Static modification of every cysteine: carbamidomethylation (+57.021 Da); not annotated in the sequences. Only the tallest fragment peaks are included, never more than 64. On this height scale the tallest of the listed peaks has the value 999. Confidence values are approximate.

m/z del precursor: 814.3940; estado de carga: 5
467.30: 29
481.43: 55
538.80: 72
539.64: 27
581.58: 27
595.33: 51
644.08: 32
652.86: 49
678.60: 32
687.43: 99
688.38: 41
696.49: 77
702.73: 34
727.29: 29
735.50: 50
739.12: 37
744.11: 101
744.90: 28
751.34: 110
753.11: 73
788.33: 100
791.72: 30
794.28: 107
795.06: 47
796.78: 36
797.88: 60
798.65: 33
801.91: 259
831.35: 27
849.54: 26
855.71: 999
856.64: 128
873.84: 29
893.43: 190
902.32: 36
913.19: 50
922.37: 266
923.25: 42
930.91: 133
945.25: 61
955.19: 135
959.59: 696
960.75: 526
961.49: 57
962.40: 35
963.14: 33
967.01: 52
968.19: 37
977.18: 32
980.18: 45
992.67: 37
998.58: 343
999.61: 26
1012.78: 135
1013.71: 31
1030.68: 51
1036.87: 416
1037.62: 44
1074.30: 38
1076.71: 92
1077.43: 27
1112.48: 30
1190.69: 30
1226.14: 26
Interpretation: SM(ox)DNNRNLDLDSIIAEVKAQYEEIAQRSRAEAESW
Confidence in the match: near certain, 99%
Modified residues: oxidation on M2 | Molecular formula: C170H271N51O63S | Monoisotopic mass: 4066.9291 Da | Error: +1.1 ppm | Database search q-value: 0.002 | Neutral mass: 4066.934 Da
Identified fragments:
467.30: 29 "?"
481.43: 55 "?"
538.80: 72 "?"
539.64: 27 "?"
581.58: 27 "?"
595.33: 51 "?"
644.08: 32 "?"
652.86: 49 "?"
678.60: 32 "?"
687.43: 99 "b12-18^2+"
688.38: 41 "?"
696.49: 77 "?"
702.73: 34 "?"
727.29: 29 "?"
735.50: 50 "?"
739.12: 37 "?"
744.11: 101 "?"
744.90: 28 "?"
751.34: 110 "y19^3+"
753.11: 73 "?"
788.33: 100 "y20-18^3+"
791.72: 30 "?"
794.28: 107 "y20^3+"
795.06: 47 "?"
796.78: 36 "?"
797.88: 60 "?"
798.65: 33 "?"
801.91: 259 "?"
831.35: 27 "?"
849.54: 26 "?"
855.71: 999 "y22^3+"
856.64: 128 "?"
873.84: 29 "?"
893.43: 190 "y23^3+"
902.32: 36 "?"
913.19: 50 "?"
922.37: 266 "y24^3+"
923.25: 42 "?"
930.91: 133 "?"
945.25: 61 "?"
955.19: 135 "?"
959.59: 696 "?"
960.75: 526 "?"
961.49: 57 "b8"
962.40: 35 "b8 M+1"
963.14: 33 "?"
967.01: 52 "?"
968.19: 37 "?"
977.18: 32 "?"
980.18: 45 "?"
992.67: 37 "?"
998.58: 343 "y26^3+"
999.61: 26 "?"
1012.78: 135 "y17^2+"
1013.71: 31 "?"
1030.68: 51 "?"
1036.87: 416 "y27^3+"
1037.62: 44 "?"
1074.30: 38 "?"
1076.71: 92 "y18^2+"
1077.43: 27 "?"
1112.48: 30 "?"
1190.69: 30 "y20^2+"
1226.14: 26 "y21^2+"

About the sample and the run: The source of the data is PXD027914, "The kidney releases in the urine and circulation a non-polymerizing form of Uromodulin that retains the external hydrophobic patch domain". Organism of origin: Homo sapiens. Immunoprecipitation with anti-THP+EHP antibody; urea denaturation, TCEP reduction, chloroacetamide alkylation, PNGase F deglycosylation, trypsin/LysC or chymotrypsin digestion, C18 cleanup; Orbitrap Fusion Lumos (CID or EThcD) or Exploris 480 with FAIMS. Conditions of this sample: method: Orbitrap Fusion Lumos, chymotrypsin digest, CID. Digested with chymotrypsin. Fragmentation was done with CID. Fragment m/z values are accurate only to about 0.5.